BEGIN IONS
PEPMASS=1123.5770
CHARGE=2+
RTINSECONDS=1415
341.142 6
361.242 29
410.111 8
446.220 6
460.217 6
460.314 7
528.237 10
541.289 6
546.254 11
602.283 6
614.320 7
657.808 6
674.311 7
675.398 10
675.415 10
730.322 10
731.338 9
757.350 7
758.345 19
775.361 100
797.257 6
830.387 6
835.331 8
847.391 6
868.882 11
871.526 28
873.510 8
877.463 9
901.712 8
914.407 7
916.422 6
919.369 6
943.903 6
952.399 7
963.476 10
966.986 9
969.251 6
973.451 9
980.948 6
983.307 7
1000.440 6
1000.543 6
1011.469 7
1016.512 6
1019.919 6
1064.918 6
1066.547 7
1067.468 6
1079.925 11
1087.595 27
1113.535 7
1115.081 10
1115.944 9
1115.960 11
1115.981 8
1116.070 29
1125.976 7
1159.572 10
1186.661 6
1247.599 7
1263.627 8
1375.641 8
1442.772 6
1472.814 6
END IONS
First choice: DIVM(+15.99)TQTPASVSEPVGGTVTIK 0.85
Monoisotopic mass: 2245.1512 Da | Error: -5.2 ppm | Explained intensity: 23% | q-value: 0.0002 | Cleavage: one end was not made by the enzyme | Order taken from the database: D1-A9, S12-E13, P14-V15, G16-T18, T20-K22
Fragment matches:
- y3, 361.242
- y4, 460.314
- y7, 675.398
- y9, 871.526
- y18-H2O++, 877.463
- b9, 973.451
- y11, 1087.595
- parent-NH3++, 1115.081
- b11, 1159.572
- y12, 1186.661
- b13, 1375.641

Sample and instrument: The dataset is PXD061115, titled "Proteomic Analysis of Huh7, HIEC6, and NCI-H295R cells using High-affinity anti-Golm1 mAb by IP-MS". Source organism: Homo sapiens. Recorded for this sample: strain: NCI-H295R; treatment: control IgG pull-down; extract: immunoprecipitation. The protease used was trypsin. The mass spectrometer used for acquisition was Bruker Daltonics timsTOF series.